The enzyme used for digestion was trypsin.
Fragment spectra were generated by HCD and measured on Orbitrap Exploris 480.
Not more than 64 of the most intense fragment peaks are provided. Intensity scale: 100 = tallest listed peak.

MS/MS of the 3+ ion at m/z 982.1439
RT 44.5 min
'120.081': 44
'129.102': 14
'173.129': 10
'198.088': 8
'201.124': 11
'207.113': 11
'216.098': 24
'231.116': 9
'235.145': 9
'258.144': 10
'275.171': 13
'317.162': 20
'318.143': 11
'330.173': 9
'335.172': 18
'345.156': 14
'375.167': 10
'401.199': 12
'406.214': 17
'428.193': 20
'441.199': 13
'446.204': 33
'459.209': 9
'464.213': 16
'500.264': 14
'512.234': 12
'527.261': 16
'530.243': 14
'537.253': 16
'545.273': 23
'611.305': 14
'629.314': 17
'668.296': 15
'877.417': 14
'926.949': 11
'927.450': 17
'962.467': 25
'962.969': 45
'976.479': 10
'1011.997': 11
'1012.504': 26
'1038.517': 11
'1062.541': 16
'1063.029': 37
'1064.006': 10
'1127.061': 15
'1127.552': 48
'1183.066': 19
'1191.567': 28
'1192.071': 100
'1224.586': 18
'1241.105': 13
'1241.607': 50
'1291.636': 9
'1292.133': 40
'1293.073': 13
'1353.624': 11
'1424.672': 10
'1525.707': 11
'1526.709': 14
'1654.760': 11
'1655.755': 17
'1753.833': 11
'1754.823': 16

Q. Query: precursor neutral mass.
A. M = (m/z − 1.00728) × 3 = 2943.410 Da.

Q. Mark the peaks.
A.
immonium F: 120.081
y1-H2O: 129.102
internal TV-CO: 173.129
b3-H2O: 198.088
internal TV: 201.124
b3: 216.098
y2-NH3: 258.144
y2: 275.171
b4-H2O: 345.156
y3: 406.214
b5-H2O: 446.204
internal TVEE: 459.209
b5: 464.213
y4: 537.253
b6-H2O: 545.273
y5: 668.296
y15++: 877.417
y16++: 926.949
y16++ isotope: 927.450
y17++: 962.467
y17++ isotope: 962.969
precursor-NH3+++: 976.479
y18++: 1011.997
y18++ isotope: 1012.504
y8: 1038.517
y19++: 1062.541
y20++: 1127.061
y21-NH3++: 1183.066
y10: 1224.586
y22++: 1241.105
y23++: 1291.636
y11: 1353.624
y12: 1424.672
y13: 1525.707
y13 isotope: 1526.709
y14: 1654.760
y14 isotope: 1655.755
y15: 1753.833
y15 isotope: 1754.823

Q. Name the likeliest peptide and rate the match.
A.
1. AGSFTVEETVAVVETAEGEKEIMMMQK, probability 0.99

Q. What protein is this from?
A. A-type ATP synthase subunit A (atpA, Q6LYE7, Methanococcus maripaludis), residues 164 to 190.

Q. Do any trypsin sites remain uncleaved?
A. 1 missed, following K20.

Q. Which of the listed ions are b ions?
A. b3 and b5.